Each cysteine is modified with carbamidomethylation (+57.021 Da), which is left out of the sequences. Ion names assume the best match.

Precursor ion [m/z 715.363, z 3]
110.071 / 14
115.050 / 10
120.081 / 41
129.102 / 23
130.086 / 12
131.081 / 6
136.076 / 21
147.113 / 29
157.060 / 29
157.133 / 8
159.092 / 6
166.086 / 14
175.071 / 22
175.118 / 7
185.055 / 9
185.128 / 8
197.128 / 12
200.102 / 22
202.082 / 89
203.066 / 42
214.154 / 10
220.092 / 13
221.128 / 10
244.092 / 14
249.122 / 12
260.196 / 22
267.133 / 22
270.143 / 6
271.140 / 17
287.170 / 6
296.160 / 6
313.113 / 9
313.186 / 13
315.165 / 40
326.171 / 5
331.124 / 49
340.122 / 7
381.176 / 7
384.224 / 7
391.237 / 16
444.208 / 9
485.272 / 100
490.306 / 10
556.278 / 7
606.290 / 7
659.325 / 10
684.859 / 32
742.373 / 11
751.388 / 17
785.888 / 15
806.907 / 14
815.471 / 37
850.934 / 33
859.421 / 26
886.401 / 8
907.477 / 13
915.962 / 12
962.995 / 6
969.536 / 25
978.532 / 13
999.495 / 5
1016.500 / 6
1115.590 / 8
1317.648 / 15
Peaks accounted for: 110.07 (H immonium), 129.10 (y1-H2O), 130.09 (y1-NH3), 136.08 (Y immonium), 147.11 (y1), 175.07 (a2), 185.06 (b2-H2O), 203.07 (b2), 260.20 (y2), 271.14 (internal AQA), 313.11 (b3-H2O), 313.19 (internal QLA), 326.17 (internal PVE), 331.12 (b3), 340.12 (internal SDH), 384.22 (internal LAQA), 391.24 (y3), 444.21 (b4), 490.31 (y4), 556.28 (internal PVEVM), 659.33 (y11++), 751.39 (y13++), 806.91 (y14-NH3++), 815.47 (y7), 850.93 (y15++), 907.48 (y16++), 963.00 (y17-NH3++), 978.53 (y8), 1115.59 (y9), 1317.65 (y11)
Leading candidate: SDQLAQAISDHYPVEVMLK - 99%
Chemical formula: C94H150N24O31S
Calculated monoisotopic mass: 2143.0620 Da
Backbone bonds with an ion: 12 of 18
Taxon: Homo sapiens
Residues the ladder does not order: S1-D2, A5-Q6, A7-I8, S9-D10, P13-E15

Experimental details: Organism(s): Homo sapiens. Fragmentation technique: HCD.